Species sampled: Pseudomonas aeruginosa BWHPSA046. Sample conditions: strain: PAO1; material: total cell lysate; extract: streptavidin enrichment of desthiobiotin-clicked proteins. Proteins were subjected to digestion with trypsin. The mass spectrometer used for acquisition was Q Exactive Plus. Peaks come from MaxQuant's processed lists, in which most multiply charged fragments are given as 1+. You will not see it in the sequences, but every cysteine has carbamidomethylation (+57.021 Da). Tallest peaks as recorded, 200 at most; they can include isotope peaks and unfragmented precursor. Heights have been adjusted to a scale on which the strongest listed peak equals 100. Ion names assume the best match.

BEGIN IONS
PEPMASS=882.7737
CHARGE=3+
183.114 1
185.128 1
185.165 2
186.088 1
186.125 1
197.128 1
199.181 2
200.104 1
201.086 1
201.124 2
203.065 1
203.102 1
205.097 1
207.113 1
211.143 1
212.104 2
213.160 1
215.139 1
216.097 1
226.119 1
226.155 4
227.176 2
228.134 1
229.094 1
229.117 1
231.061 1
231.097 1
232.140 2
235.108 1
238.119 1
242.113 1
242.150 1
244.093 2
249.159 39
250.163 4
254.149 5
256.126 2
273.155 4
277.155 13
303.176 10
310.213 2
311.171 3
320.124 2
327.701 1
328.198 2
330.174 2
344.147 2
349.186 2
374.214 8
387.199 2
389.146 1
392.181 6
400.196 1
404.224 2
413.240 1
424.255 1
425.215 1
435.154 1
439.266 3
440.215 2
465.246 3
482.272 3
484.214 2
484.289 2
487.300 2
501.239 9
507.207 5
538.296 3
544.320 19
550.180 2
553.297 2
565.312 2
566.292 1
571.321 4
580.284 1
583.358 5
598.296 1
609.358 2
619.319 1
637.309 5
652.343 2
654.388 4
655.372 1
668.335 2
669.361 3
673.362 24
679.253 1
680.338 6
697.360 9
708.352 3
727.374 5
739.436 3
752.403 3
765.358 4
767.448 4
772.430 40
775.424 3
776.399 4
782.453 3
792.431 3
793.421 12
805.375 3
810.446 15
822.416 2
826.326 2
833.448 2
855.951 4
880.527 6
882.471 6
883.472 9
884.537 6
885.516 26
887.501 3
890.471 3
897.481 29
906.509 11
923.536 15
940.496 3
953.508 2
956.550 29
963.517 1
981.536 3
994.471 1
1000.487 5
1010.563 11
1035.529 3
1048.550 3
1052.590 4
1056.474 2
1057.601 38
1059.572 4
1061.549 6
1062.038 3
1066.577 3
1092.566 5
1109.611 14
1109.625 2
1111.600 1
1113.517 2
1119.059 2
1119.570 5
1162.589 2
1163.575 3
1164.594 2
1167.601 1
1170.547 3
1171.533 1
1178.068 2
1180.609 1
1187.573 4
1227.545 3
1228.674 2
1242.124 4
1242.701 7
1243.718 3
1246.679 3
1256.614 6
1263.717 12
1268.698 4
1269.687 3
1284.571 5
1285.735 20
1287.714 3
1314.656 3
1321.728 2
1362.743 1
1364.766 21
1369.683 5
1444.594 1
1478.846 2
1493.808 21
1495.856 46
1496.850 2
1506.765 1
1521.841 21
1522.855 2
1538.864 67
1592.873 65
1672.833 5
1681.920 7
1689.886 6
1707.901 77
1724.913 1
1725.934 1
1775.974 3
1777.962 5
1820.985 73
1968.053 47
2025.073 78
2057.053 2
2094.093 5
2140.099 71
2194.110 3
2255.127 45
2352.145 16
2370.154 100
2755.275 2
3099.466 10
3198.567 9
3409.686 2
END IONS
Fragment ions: y22 at 2370.154 | y19 at 2025.073 | y16 at 1707.901 | y17 at 1820.985 | y20 at 2140.099 | y15 at 1592.873 | y18 at 1968.053 | y21 at 2255.127 | a2 at 249.159 | y14 at 1493.808 | y13 at 1364.766 | y22-H2O at 2352.145 | b2 at 277.155 | y12 at 1263.717 | y3 at 303.176 | y16-H2O at 1689.886 | b3 at 392.181 | y20-H2O++ at 1061.549 | b4 at 507.207 | y7 at 727.374 | b18-NH3++ at 1000.487 | a2 isotope at 250.163 | y23++ at 1242.124 | y12-NH3 at 1246.679 | y9 at 940.496 | LDD internal at 344.147 | IL internal at 227.176 | IL-CO internal at 199.181 | LD-CO internal at 201.124 | N[Deamidated]GF internal at 320.124 | y21-H2O++ at 1119.059 | b7 at 826.326 | DN[Deamidated]GF internal at 435.154 | ET internal at 231.097 | b6 at 679.253 | LD internal at 229.117 | PI internal at 211.143 | GF internal at 205.097 | DD internal at 231.061 | ET-CO internal at 203.102 | DD-CO internal at 203.065
Peptide: YLDDN[Deamidated]GFLDVETPILGRPTPEGAR - good
Modifications: deamidation on N5
Chemical formula: C117H180N30O40
Share of listed intensity explained: 48%
Backbone bonds with an ion: 15 of 23
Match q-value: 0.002
Neutral mass: 2645.299 Da
Order not shown by the fragments: P13-L15, G16-R17, P18-E21, G22-R24